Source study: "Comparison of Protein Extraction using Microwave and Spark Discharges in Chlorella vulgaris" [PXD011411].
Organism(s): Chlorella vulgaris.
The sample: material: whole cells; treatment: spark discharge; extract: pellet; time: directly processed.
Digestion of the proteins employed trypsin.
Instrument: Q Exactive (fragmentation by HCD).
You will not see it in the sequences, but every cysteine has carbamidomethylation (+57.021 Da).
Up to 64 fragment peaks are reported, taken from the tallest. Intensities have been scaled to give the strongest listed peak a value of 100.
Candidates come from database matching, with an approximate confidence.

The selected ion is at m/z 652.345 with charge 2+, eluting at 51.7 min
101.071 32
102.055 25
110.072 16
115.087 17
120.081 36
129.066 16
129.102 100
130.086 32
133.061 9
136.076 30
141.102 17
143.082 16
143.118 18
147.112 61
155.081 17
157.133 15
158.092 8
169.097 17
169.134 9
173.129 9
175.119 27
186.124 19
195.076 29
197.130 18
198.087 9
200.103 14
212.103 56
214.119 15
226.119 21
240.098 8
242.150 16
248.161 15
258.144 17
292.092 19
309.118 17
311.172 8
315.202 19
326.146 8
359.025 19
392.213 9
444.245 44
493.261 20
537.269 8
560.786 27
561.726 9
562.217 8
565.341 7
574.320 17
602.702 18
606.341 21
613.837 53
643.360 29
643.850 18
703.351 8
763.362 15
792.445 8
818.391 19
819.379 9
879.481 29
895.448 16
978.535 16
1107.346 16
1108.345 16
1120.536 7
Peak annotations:
mz,ion
147.112,y1
248.161,y2
392.213,y4
493.261,y5
606.341,y6
792.445,y8
879.481,y9
978.535,y10
212.103,b2
326.146,b3
129.102,y1-H2O
130.086,y1-NH3
195.076,b2-NH3
309.118,b3-NH3
895.448,b9-NH3
311.172,internal PNV
Candidate: NPNVSSVITGSTK, 0.99
Matched intensity: 34%
Measured neutral mass: 1302.675 Da
Order not shown by the fragments: N1-P2, S6-V7, G10-S11